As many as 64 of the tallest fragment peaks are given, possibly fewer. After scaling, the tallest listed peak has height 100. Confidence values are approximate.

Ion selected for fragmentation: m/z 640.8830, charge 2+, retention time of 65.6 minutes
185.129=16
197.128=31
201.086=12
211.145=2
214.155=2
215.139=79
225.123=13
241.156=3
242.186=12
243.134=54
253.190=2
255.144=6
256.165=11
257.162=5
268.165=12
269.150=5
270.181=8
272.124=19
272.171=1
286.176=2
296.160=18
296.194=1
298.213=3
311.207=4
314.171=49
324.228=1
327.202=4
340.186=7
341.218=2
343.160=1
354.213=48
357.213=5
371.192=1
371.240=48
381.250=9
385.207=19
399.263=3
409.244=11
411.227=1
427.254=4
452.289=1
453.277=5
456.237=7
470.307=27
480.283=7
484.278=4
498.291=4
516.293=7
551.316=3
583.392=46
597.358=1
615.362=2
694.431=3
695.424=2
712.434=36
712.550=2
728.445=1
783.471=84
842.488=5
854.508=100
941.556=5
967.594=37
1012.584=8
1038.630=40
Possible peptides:
1. ELALAAELVPVR	0.99
Modified residues: none; Monoisotopic mass: 1279.7500 Da; Precursor mass error: +1.1 ppm; Source protein: Uncharacterized protein (LMXM_31_0350, E9B2F6); Residues: 88-99; Species: Leishmania mexicana; Precursor neutral mass: 1279.751 Da; Order not fixed by the main ion series: E1-L2, P10-R12
Fragment annotation: internal LA (185.129), internal VP (197.128), internal AE (201.086), a2 (215.139), b2-H2O (225.123), b2 (243.134), internal ALA (256.165), y2-NH3 (257.162), internal AAE (272.124), a3 (286.176), b3-H2O (296.160), internal LAL (298.213), b3 (314.171), internal ALAA (327.202), y3-NH3 (354.213), y3 (371.240), internal LAAE (385.207), a4 (399.263), b4-H2O (409.244), b4 (427.254), y4-NH3 (453.277), y4 (470.307), b5-H2O (480.283), b5 (498.291), b6-H2O (551.316), y5 (583.392), y6 (712.434), y7 (783.471), y8 (854.508), y9 (967.594), y10 (1038.630)

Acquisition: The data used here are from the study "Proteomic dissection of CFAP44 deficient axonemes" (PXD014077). The sample was sourced from Leishmania mexicana MHOM/GT/2001/U1103. The sample: strain: MHOM/GT/2001/U1103 Cas9 T7; material: flagellar skeletons (axonemes) of promastigotes; genotype: parental (Cas9 T7); extract: detergent- and salt-insoluble flagellar skeleton fraction. The proteins underwent trypsin digestion. For these measurements the instrument was Q Exactive and fragmentation was done by HCD.